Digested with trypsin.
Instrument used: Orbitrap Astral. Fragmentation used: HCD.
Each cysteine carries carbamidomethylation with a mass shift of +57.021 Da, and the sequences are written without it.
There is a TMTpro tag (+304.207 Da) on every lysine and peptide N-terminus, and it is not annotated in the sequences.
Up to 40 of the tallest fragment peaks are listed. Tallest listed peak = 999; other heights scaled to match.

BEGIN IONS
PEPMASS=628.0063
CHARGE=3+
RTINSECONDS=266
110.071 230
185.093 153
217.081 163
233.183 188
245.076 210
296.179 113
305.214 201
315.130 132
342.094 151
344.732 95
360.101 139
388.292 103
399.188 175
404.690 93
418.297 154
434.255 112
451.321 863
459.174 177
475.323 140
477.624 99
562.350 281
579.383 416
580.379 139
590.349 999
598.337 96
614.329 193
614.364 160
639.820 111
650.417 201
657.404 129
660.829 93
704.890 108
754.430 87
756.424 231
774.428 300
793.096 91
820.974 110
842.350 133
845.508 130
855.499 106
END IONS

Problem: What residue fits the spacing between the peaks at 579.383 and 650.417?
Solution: Between the peaks lies a gap of 71.034, matching alanine (A), for which the residue mass is 71.037.

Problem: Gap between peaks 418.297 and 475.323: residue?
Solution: The interval measures 57.026 and matches glycine (G), residue mass 57.021.

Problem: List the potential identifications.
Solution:
1. IGDPSVDEDAQK (confident, 99%)

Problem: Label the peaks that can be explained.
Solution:
- 451.321: y(1)
- 579.383: y(2)
- 650.417: y(3)
- 418.297: b(1)
- 475.323: b(2)
- 590.349: b(3)
- 774.428: b(5)
- 756.424: b(5)-H2O
- 855.499: b(6)-H2O
- 562.350: a(3)
- 185.093: int(PS)
- 217.081: int(DE-CO)
- 245.076: int(DE)
- 315.130: int(DAQ)
- 399.188: int(DPSV)
- 459.174: int(VDED)
- 305.214: intact tag